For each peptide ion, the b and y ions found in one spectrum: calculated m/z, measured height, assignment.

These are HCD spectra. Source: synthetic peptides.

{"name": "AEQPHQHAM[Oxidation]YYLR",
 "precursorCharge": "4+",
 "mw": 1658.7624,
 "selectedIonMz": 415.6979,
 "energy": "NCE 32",
 "peaks": [[175.119,88,"y1+"],[201.087,26,"b2+"],[288.203,41,"y2+"],[412.198,28,"y9+++"],[414.691,12,"b7++"],[444.549,64,"y10+++"],[450.210,16,"b8++"],[451.266,66,"y3+"],[485.234,20,"y7++"],[523.727,9,"b9++"],[549.263,12,"y8++"],[614.330,100,"y4+"],[617.793,84,"y9++"],[666.319,68,"y10++"],[761.365,29,"y5+"],[832.402,21,"y6+"],[969.461,38,"y7+"],[1097.520,32,"y8+"]]}

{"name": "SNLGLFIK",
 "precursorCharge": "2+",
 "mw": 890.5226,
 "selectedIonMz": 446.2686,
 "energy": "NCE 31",
 "peaks": [[147.113,37,"y1+"],[202.082,100,"b2+"],[260.197,37,"y2+"],[315.166,4,"b3+"],[345.731,1,"y6++"],[372.188,2,"b4+"],[407.265,30,"y3+"],[485.272,1,"b5+"],[520.349,21,"y4+"],[577.371,77,"y5+"],[632.340,1,"b6+"],[690.455,44,"y6+"],[804.498,4,"y7+"]]}

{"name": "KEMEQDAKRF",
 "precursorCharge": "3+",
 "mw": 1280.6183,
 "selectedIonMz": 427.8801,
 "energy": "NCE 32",
 "peaks": [[166.086,30,"y1+"],[261.163,100,"y4++"],[322.187,28,"y2+"],[450.282,56,"y3+"],[512.748,37,"y8++"],[521.319,39,"y4+"],[577.269,50,"y9++"],[636.346,64,"y5+"],[764.405,46,"y6+"],[893.448,47,"y7+"]]}

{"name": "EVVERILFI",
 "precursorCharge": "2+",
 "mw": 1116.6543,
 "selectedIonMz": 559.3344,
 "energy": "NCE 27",
 "peaks": [[132.102,38,"y1+"],[229.118,29,"b2+"],[279.170,77,"y2+"],[307.169,1,"b5++"],[328.187,3,"b3+"],[363.711,3,"b6++"],[392.254,2,"y3+"],[420.253,3,"b7++"],[445.279,3,"y7++"],[493.787,2,"b8++"],[505.338,1,"y4+"],[613.330,6,"b5+"],[661.440,13,"y5+"],[726.414,16,"b6+"],[790.482,38,"y6+"],[839.499,68,"b7+"],[889.551,100,"y7+"],[986.567,30,"b8+"],[988.619,2,"y8+"]]}

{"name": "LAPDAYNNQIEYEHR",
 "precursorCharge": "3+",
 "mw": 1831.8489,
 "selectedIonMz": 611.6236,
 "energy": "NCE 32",
 "peaks": [[175.119,15,"y1+"],[185.128,20,"b2+"],[221.114,1,"y3++"],[302.646,5,"y4++"],[312.178,28,"y2+"],[423.709,3,"y6++"],[441.220,15,"y3+"],[601.781,8,"y9++"],[604.284,50,"y4+"],[683.313,6,"y10++"],[718.831,13,"y11++"],[733.326,100,"y5+"],[776.345,13,"y12++"],[824.871,27,"y13++"],[846.410,46,"y6+"],[860.390,3,"y14++"],[974.469,11,"y7+"],[1088.512,13,"y8+"],[1202.555,12,"y9+"],[1365.618,2,"y10+"]]}

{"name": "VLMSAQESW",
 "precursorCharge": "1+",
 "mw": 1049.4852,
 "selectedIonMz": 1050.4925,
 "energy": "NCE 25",
 "peaks": [[205.097,15,"y1+"],[213.160,22,"b2+"],[292.129,19,"y2+"],[344.200,14,"b3+"],[421.172,10,"y3+"],[431.232,17,"b4+"],[502.269,32,"b5+"],[549.230,51,"y4+"],[620.267,20,"y5+"],[630.328,63,"b6+"],[707.299,20,"y6+"],[759.371,100,"b7+"],[838.340,25,"y7+"],[846.403,51,"b8+"],[951.424,5,"y8+"]]}

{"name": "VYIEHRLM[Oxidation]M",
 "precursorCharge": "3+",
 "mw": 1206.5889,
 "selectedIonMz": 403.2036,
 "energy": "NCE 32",
 "peaks": [[150.058,30,"y1+"],[263.139,12,"b2+"],[297.094,16,"y2+"],[352.173,35,"y5++"],[399.716,17,"b6++"],[416.694,16,"y6++"],[473.236,19,"y7++"],[554.768,19,"y8++"],[566.279,28,"y4+"],[703.338,62,"y5+"],[832.380,100,"y6+"],[945.464,16,"y7+"]]}